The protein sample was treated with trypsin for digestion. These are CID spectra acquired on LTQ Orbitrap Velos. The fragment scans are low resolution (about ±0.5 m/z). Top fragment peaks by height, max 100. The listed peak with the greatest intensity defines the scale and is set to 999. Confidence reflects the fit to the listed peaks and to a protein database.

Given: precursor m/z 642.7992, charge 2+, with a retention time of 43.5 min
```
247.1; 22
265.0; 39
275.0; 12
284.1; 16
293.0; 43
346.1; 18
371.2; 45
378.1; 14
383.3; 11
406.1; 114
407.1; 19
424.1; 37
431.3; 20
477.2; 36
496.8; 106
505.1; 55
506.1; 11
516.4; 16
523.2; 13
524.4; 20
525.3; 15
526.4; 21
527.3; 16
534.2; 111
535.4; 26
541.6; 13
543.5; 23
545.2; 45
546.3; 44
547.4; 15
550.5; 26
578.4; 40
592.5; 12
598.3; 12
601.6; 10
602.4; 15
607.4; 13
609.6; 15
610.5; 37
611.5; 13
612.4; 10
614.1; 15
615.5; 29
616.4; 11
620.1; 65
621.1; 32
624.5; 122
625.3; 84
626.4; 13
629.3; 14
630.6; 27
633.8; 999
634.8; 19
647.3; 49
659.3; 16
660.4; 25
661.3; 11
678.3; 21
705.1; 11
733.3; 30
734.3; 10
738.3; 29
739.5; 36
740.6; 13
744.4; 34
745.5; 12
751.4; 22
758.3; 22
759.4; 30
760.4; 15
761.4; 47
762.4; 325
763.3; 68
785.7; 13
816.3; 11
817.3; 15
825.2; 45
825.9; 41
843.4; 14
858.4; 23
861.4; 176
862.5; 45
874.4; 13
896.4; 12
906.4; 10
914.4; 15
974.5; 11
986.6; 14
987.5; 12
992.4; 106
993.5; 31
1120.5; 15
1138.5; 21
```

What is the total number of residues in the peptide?
Its length is 10 residues.

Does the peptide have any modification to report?
No modifications to list.

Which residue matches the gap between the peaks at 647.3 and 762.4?
The spacing comes out at 115.1. That corresponds to aspartate (D), residue mass 115.0.

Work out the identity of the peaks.
371.2 y3 +SHK; 534.2 y4 +Y; 647.3 y5 +L; 762.4 y6 +D; 861.4 y7 +V; 431.3 y7++; 992.4 y8 +M; 496.8 y8++; 578.4 y9++ +Y; 293.0 b2 +EY; 424.1 b3 +M; 751.4 b6 +VDL; 744.4 y6-H2O; 406.1 b3-H2O; 505.1 b4-H2O; 620.1 b5-H2O; 733.3 b6-H2O; 265.0 a2; 633.8 precursor-H2O++; 407.1 b3-H2O iso1; 506.1 b4-H2O iso1; 535.4 y4 iso1; 621.1 b5-H2O iso1; 734.3 b6-H2O iso1; 745.5 y6-H2O iso1; 763.3 y6 iso1; 862.5 y7 iso1; 993.5 y8 iso1

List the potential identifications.
1. EYMVDLYSHK 0.99

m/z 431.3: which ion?
That peak, m/z 431.3, is y7++: the last 7 residues (VDLYSHK), charge 2+.